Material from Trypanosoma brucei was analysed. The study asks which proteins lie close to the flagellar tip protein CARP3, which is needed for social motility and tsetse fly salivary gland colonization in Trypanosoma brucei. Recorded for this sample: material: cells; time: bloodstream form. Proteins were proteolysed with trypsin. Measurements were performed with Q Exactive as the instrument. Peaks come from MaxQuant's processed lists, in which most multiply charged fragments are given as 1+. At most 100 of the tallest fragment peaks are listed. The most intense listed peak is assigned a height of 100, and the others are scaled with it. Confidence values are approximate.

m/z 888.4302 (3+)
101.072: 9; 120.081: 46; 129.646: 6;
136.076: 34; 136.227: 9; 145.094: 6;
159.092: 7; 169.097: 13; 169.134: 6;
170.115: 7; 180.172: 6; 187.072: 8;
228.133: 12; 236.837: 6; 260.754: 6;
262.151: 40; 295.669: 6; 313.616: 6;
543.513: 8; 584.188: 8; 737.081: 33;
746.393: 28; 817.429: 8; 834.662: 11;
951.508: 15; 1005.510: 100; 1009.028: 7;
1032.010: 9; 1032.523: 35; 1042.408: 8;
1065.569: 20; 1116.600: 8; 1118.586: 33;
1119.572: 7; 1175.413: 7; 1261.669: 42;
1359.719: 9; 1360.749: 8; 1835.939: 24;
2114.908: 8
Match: EGEGNNPESQYVQLLSTAFSHTVR 90%
Modifications: none; Molecular formula: C114H175N33O41; Calculated monoisotopic mass: 2662.2623 Da; Error: +2.4 ppm; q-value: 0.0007; From protein: Uncharacterized protein (Tb10.70.1640, Q38B63); Residues: 228-251; Organism: Trypanosoma brucei
Explained peaks:
mz,ion
101.072,imm(Q)
120.081,imm(F)
136.076,imm(Y)
187.072,b2
228.133,int VQ
584.188,b6-NH3
746.393,y6
817.429,y7
1005.510,y9
1042.408,b10
1118.586,y10
1359.719,y12